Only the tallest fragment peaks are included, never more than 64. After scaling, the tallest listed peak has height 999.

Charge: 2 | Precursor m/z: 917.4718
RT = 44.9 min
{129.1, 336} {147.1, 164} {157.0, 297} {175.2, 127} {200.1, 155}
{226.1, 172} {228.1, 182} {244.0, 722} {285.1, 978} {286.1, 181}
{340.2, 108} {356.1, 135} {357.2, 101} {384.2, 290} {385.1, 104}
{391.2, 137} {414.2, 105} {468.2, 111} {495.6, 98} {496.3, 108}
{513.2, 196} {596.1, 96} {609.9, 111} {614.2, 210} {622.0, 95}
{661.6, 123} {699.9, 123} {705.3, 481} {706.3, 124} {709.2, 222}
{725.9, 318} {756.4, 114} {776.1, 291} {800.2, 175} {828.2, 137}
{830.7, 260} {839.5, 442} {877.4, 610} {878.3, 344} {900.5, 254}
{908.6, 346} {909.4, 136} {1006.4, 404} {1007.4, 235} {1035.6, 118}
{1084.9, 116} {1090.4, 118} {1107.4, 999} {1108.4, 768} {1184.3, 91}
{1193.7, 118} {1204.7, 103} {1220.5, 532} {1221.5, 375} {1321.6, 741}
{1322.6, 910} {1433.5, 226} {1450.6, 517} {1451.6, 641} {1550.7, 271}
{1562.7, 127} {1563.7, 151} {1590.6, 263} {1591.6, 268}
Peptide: GVQVETITEGDGRTFPK
Posterior probability: 0.99
Modified residues: none | Formula: C79H128N22O28 | Theoretical neutral mass: 1832.9268 Da | Mass error: +1.2 ppm | Share of listed intensity explained: 69% | Bonds covered: 12 of 16 | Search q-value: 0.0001 | Source protein: Peptidyl-prolyl cis-trans isomerase FKBP1A (fkbp1a, O42123) | Location: 2-18 | Residues whose order the peaks leave open: G1-V2, G10-D11, G12-T14
Labelled peaks: 1107.4 -> y(10); 285.1 -> b(3); 1108.4 -> y(10) isotope; 1321.6 -> y(12); 244.0 -> y(2); 877.4 -> y(8); 1220.5 -> y(11); 1450.6 -> y(13); 705.3 -> y(6); 839.5 -> y(15) 2+; 1006.4 -> y(9); 1221.5 -> y(11) isotope; 908.6 -> precursor-H2O 2+; 878.3 -> y(8) isotope; 129.1 -> a(2); 725.9 -> y(13) 2+; 157.0 -> b(2); 384.2 -> b(4); 1591.6 -> b(15) isotope; 1590.6 -> b(15); 1007.4 -> y(9) isotope; 1433.5 -> y(13)-NH3; 709.2 -> b(7)-H2O; 614.2 -> b(6); 513.2 -> b(5); 226.1 -> y(2)-H2O; 147.1 -> y(1); 391.2 -> y(3); 828.2 -> b(8); 356.1 -> a(4); 1562.7 -> a(15); 706.3 -> y(6) isotope; 1090.4 -> y(10)-NH3; 385.1 -> b(4) isotope; 596.1 -> b(6)-H2O

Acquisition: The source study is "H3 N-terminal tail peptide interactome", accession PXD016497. The sample comes from Xenopus laevis. Digestion of the proteins employed trypsin. Peptides were fragmented with HCD and the spectra were recorded on Orbitrap Fusion. Fragment m/z values are accurate only to about 0.5.